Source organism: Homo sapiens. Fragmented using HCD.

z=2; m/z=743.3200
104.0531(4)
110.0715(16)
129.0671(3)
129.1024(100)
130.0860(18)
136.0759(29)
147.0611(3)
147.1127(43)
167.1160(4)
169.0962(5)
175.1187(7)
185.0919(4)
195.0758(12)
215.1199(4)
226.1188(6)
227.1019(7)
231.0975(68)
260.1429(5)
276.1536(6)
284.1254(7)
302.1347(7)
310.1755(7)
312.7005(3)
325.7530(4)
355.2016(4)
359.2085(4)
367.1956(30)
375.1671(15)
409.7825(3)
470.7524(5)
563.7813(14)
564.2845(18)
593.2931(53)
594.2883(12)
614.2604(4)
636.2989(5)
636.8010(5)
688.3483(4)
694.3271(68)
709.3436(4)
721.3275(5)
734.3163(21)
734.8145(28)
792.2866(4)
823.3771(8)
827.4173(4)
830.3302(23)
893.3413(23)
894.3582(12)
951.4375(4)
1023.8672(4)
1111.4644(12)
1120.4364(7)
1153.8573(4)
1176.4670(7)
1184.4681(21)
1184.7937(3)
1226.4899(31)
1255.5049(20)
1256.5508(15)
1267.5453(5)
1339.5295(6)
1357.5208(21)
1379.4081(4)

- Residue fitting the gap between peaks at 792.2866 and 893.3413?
  The residue mass of threonine (T) is 101.0477, which matches the gap of 101.0547.

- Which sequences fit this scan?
  KMDC[+57.0215]QETPEGYK (prob. 99%)

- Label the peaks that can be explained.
  147.1127 = y1; 310.1755 = y2; 367.1956 = y3; 593.2931 = y5; 694.3271 = y6; 823.3771 = y7; 951.4375 = y8; 1111.4644 = y9; 1226.4899 = y10; 1357.5208 = y11; 260.1429 = b2; 375.1671 = b3; 792.2866 = b6; 893.3413 = b7; 1176.4670 = b10; 1339.5295 = b11; 129.1024 = y1-H2O; 130.0860 = y1-NH3; 734.3163 = p-H2O^2; 734.8145 = p-NH3^2; 227.1019 = int(PE); 231.0975 = int(ET); 104.0531 = Imm-M; 136.0759 = Imm-Y

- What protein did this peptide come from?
  Filamin-B (FLNB, O75369), residues 2428 to 2439.